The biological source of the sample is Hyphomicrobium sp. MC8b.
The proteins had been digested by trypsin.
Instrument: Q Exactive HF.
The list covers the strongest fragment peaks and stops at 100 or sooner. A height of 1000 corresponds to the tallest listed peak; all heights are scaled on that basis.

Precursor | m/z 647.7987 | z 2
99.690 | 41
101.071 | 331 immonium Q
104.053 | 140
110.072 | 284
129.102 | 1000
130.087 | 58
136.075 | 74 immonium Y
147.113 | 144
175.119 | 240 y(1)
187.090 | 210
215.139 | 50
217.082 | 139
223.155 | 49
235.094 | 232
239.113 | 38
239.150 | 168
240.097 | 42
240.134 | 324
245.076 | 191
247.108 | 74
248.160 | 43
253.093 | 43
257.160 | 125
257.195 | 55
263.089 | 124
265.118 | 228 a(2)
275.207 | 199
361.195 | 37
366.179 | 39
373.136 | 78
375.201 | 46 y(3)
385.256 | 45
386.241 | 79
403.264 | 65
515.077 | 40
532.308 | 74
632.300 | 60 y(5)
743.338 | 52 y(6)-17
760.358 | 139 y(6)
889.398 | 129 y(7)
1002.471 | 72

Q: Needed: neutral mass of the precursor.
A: 1293.583 Da = 2 × (m/z − 1.00728).

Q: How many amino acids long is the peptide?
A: Residue count: 10.

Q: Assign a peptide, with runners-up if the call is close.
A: EYLEQQEAER
Conf.: firm, 99%
Could also be: none